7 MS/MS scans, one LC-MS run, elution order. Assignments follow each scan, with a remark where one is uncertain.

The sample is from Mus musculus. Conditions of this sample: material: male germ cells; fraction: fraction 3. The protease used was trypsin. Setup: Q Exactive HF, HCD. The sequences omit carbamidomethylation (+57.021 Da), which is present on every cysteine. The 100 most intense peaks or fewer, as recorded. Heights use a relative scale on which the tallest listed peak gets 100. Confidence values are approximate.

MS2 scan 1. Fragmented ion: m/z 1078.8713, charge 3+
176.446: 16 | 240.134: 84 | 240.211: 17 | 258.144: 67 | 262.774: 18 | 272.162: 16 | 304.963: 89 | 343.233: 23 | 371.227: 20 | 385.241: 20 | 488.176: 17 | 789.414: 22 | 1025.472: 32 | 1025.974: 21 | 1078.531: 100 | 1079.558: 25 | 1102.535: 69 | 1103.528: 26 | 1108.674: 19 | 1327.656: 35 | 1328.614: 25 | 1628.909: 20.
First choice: VSALIESLNQKPQSTGDHPQPTDTTHTTTK via the M+2 peak (weak)
What each peak is:
240.134 b3-H2O+
258.144 b3+
272.162 internal-SAL
343.233 a4+
371.227 b4+
385.241 internal-SALI
789.414 y7+
1025.472 y19++
1025.974 y19++ iso1
1102.535 y10+
1327.656 y12+

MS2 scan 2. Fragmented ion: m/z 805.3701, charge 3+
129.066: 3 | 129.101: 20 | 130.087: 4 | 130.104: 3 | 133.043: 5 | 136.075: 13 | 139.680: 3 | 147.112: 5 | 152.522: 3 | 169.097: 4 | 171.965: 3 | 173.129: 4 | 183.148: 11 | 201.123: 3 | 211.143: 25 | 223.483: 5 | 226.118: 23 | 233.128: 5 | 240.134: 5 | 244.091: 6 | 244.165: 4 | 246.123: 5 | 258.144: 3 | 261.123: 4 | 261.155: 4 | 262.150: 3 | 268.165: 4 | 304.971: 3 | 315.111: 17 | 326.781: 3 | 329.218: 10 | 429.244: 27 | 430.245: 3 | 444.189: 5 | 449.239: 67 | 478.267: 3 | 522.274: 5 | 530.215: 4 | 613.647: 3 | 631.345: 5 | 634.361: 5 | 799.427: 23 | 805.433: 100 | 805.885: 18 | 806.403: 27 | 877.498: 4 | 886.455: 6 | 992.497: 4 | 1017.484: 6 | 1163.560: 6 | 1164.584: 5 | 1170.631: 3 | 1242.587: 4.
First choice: SSSLDMTPYSTPQMSPATTPANK via the M+2 peak (strong)
Molecular formula: C101H162N26O38S2; Calculated mass: 2411.0985 Da; Protein: GTPase-activating protein and VPS9 domain-containing protein 1 (Gapvd1, Q6PAR5); Position in protein: 452-474; Protein's organism: Mus musculus; Order taken from the database: S1-T11, P12-Q13, P16-A17, P20-A21
What each peak is:
129.101 y1-H2O+
130.087 y1-NH3+
130.104 y1-H2O+ iso1
136.075 Imm-Y
147.112 y1+
244.091 b3-H2O+
261.155 y2+
429.244 y4+
430.245 y4+ iso1
444.189 internal-PQMS
631.345 y6+
799.427 y8+
886.455 y9+
1017.484 y10+
1242.587 y12+

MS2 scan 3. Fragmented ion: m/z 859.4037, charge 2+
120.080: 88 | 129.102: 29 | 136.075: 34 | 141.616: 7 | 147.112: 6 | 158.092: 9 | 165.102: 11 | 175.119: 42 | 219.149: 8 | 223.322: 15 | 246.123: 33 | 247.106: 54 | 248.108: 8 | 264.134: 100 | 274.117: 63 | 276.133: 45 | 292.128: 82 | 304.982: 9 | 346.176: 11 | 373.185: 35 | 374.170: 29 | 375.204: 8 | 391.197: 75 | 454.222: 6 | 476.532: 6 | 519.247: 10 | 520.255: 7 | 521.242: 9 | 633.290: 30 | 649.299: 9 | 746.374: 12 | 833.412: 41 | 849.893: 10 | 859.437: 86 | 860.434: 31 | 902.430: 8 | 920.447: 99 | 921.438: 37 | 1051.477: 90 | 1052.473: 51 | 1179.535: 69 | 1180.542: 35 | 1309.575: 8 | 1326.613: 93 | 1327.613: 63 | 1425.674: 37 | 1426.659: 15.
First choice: QYVFQMSSLNSQER via the M+1 peak (very strong)
Molecular formula: C73H113N21O25S; Calculated mass: 1715.7937 Da; Protein: DNA topoisomerase 2-binding protein 1 (Topbp1, Q6ZQF0); Position in protein: 1263-1276; Protein's organism: Mus musculus; Order taken from the database: Q1-Y2, S11-E13
What each peak is:
120.080 Imm-F
136.075 Imm-Y
158.092 y1-NH3+
175.119 y1+
264.134 a2+
274.117 b2-H2O+
276.133 internal-FQ
292.128 b2+
373.185 b3-H2O+
374.170 b3-NH3+
391.197 b3+
519.247 y4+
520.255 y4+ iso1
521.242 b4-NH3+
633.290 y5+
649.299 b5-NH3+
746.374 y6+
833.412 y7+
849.893 parent-H2O++
902.430 y8-H2O+
920.447 y8+
1051.477 y9+
1052.473 y9+ iso1
1179.535 y10+
1180.542 y10+ iso1
1309.575 y11-NH3+
1326.613 y11+
1327.613 y11+ iso1
1425.674 y12+

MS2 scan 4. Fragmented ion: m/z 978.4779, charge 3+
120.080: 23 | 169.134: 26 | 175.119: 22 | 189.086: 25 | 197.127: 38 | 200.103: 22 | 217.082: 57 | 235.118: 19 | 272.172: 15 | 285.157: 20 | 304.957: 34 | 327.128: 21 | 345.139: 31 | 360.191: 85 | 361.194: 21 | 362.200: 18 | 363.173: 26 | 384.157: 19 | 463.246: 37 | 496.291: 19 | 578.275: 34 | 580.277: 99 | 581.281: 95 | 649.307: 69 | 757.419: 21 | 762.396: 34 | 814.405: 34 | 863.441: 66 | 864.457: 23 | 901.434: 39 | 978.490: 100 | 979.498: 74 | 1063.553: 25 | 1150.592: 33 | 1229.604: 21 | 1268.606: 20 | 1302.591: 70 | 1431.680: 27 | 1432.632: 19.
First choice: SEQAGSSLPHQVAQQSFSSLTLADTQSK via the M+1 peak (strong)
Molecular formula: C123H198N36O47; Calculated mass: 2931.4210 Da; Protein: Centrosomal protein of 295 kDa (Cep295, Q8BQ48); Position in protein: 950-977; Protein's organism: Mus musculus; Order taken from the database: S1-E2, A4-F17, S19-L20, T25-K28
What each peak is:
120.080 Imm-F
189.086 a2+
217.082 b2+
327.128 b3-H2O+
345.139 b3+
363.173 internal-PHQ
463.246 y4+
578.275 y5+
649.307 y6+
762.396 y7+
863.441 y8+
1063.553 y10+
1150.592 y11+

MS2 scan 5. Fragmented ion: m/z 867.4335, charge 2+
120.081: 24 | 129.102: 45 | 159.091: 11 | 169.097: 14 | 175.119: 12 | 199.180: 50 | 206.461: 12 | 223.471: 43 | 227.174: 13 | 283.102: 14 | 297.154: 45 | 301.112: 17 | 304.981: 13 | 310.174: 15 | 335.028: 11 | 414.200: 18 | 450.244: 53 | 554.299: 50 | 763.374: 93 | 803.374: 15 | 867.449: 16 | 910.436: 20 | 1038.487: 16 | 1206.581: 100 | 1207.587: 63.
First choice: LLGN(+0.98)GAPAQFPTDFQR via the M+1 peak (strong)
Molecular formula: C78H117N21O24; Calculated mass: 1731.8580 Da; Protein: Microtubule-actin cross-linking factor 1, isoforms 6/7 (Macf1, Q69ZZ9); Position in protein: 724-739; Protein's organism: Mus musculus; Order taken from the database: G3-A6, P7-A8, P11-D13, F14-Q15
What each peak is:
120.081 Imm-F
169.097 internal-AP
175.119 y1+
199.180 a2+
227.174 b2+
297.154 internal-PAQ
301.112 internal-GN(+0.98)GA
450.244 y3+
763.374 y6+
910.436 y7+
1038.487 y8+
1206.581 y10+
1207.587 y10+ iso1

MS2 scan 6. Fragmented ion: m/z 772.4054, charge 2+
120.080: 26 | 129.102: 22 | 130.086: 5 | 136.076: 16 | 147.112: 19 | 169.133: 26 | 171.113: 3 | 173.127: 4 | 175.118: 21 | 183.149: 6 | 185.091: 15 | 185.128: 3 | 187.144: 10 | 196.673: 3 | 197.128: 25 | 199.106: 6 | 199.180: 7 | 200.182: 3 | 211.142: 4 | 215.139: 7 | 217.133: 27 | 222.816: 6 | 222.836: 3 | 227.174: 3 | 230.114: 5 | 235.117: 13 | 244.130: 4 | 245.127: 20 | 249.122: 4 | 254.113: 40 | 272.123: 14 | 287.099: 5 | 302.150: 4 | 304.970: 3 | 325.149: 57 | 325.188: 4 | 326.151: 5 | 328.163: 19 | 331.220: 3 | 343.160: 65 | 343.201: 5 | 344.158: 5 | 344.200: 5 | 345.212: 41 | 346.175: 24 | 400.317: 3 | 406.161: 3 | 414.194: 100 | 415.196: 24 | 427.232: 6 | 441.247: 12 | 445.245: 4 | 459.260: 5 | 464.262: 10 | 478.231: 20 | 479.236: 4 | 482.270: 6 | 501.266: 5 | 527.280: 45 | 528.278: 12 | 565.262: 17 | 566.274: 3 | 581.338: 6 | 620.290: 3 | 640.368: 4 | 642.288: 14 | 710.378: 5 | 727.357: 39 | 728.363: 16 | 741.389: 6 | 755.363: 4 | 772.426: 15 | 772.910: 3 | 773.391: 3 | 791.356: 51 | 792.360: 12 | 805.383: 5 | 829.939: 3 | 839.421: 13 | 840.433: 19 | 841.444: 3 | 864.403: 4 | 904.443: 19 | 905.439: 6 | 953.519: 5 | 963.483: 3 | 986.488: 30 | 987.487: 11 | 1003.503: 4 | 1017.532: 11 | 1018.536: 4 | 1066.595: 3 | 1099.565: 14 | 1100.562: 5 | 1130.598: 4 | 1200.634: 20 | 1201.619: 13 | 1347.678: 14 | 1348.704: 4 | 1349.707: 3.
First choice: VPFTIFEEVHPTK (very strong)
Molecular formula: C74H110N16O20; Calculated mass: 1542.8082 Da; Error: -7.8 ppm; Protein: Separin (Espl1, P60330); Position in protein: 1355-1367; Protein's organism: Mus musculus; Order taken from the database: V1-P2, P11-T12
What each peak is:
120.080 Imm-F
129.102 y1-H2O+
130.086 y1-NH3+
147.112 y1+
169.133 a2+
197.128 b2+
328.163 internal-PFT-H2O
344.200 b3+
345.212 y3+
346.175 internal-PFT
406.161 internal-FEE
427.232 b4-H2O+
445.245 b4+
459.260 internal-PFTI
464.262 y4-H2O+
482.270 y4+
581.338 y5+
710.378 y6+
839.421 y7+
963.483 b8+
986.488 y8+
987.487 y8+ iso1
1099.565 y9+
1100.562 y9+ iso1
1200.634 y10+
1347.678 y11+

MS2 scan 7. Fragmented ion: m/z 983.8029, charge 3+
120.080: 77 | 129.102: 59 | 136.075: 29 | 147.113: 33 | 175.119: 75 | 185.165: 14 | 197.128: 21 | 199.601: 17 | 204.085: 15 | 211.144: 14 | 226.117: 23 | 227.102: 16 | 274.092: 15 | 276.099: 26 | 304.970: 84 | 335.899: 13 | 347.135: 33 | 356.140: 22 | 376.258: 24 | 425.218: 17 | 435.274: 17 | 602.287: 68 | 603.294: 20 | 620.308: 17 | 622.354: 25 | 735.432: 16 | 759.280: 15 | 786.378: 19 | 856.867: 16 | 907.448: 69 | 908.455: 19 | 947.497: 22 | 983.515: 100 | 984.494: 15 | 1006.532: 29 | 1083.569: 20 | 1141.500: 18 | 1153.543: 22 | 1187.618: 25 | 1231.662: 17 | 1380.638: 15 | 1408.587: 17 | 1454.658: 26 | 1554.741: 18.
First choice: HSTIYPSPEELEAVQNM(+15.99)VSTVECALK via the M+1 peak (strong)
Molecular formula: C126H202N32O45S2; Calculated mass: 2947.3943 Da; Protein: Spermatid perinuclear RNA-binding protein (Strbp, Q91WM1); Position in protein: 18-43; Protein's organism: Mus musculus; Order taken from the database: H1-Y5, P6-S7, P8-E10, L11-A13, V14-N16, S19-V21, E22-L25
What each peak is:
129.102 y1-H2O+
136.075 Imm-Y
147.113 y1+
356.140 internal-PEE
602.287 b5+
603.294 b5+ iso1
620.308 y5+
786.378 b7+
907.448 y8+
908.455 y8+ iso1
1006.532 y9+
1141.500 b10+
1153.543 y10+
1454.658 b13+